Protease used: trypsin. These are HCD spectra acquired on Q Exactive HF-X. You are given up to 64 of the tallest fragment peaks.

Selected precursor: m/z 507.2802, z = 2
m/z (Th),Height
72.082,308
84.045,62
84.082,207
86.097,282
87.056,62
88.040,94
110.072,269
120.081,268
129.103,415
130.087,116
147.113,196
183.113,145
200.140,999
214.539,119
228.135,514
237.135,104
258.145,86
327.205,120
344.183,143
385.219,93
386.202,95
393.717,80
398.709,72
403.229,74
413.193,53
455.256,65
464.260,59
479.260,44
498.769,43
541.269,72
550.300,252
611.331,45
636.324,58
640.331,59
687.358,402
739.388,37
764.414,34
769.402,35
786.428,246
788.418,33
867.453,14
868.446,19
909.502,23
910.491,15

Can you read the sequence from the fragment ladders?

The precursor has m/z 507.2802 and charge 2+, which gives a neutral mass of 1012.546 Da.

Series: y; read from: C-terminus; start: water plus a proton (19.018):
y1 147.113: +128.095 = K
y3 403.229: +256.116 = a mass that would fit Q + Q
y4 550.300: +147.071 = F
y5 687.358: +137.058 = H
y6 786.428: +99.070 = V
Whole peptide (MH+) minus the last y ion: 227.13 = possibly A + R, or L/I + N, or Q + V

Reading from the N-terminal end, the b series starts at a proton (1.007):
b2 228.135: +227.128 = possibly A + R, or L/I + N, or Q + V
b3 327.205: +99.070 = V
b4 464.260: +137.055 = H
b5 611.331: +147.071 = F
b6 739.388: +128.057 = Q
b7 867.453: +128.065 = Q
Last b ion to MH+ minus water: 128.09 = K

What the steps support is [227.128 Da]VHFQQK; they leave the rest open.

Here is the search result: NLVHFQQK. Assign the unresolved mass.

The gap of 227.128 is NL, calculated 227.127.
Whole peptide: calculated 1012.545 Da, measured 1012.546.

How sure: almost certain, 99%
Annotated peaks:
m/z 72.082: immonium V
m/z 84.045: immonium Q-NH3
m/z 84.082: immonium K-NH3
m/z 86.097: immonium L/I
m/z 87.056: a1
m/z 110.072: immonium H
m/z 120.081: immonium F
m/z 129.103: y1-H2O
m/z 130.087: y1-NH3
m/z 147.113: y1
m/z 200.140: a2
m/z 228.135: b2
m/z 237.135: internal-VH
m/z 258.145: y2-NH3
m/z 327.205: b3
m/z 344.183: y5^2
m/z 385.219: y3-H2O
m/z 386.202: y3-NH3
m/z 393.717: y6^2
m/z 403.229: y3
m/z 413.193: internal-HFQ
m/z 464.260: b4
m/z 498.769: precursor-NH3^2
m/z 550.300: y4
m/z 611.331: b5
m/z 687.358: y5
m/z 739.388: b6
m/z 769.402: y6-NH3
m/z 786.428: y6
m/z 867.453: b7